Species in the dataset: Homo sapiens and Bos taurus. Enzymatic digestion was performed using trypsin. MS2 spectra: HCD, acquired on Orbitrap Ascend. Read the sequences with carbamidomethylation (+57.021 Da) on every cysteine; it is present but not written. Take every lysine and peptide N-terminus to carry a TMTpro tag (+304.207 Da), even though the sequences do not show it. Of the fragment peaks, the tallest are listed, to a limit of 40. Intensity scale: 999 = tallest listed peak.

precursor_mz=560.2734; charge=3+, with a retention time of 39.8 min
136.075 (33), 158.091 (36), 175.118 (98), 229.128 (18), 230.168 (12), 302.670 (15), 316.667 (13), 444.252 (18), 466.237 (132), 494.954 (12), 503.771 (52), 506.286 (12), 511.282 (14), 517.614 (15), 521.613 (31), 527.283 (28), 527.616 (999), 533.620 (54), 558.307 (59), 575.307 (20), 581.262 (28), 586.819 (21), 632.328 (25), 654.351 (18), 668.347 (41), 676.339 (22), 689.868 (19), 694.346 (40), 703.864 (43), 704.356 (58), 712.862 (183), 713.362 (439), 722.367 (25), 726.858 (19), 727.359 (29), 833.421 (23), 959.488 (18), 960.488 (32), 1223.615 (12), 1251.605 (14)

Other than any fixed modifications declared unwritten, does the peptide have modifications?
Yes, this peptide has phosphorylation on S3.

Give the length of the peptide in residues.
Residue count: 12.

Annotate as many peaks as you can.
* 136.075 = imm. Y
* 158.091 = y1-NH3+
* 175.118 = y1+
* 229.128 = y2-NH3+
* 444.252 = b6-H3PO4++
* 466.237 = y4+
* 503.771 = y9++
* 506.286 = b2+
* 527.616 = precursor-H3PO4+++
* 558.307 = b8-H3PO4++
* 575.307 = b3-H3PO4+
* 581.262 = y5+
* 586.819 = b9-H3PO4++
* 632.328 = b4-H3PO4+
* 668.347 = b10-H3PO4++
* 676.339 = y6-H2O+
* 694.346 = y6+
* 703.864 = b11-H3PO4++
* 833.421 = y7-NH3+

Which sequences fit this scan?
SNS(+79.97)GVRLDGYAR, highly likely; S(+79.97)NSGVRLDGYAR, less likely
The fragments leave the site open.

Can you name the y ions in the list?
y1, y4, y5, y6 and y9.

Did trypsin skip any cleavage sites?
1 missed: after R6.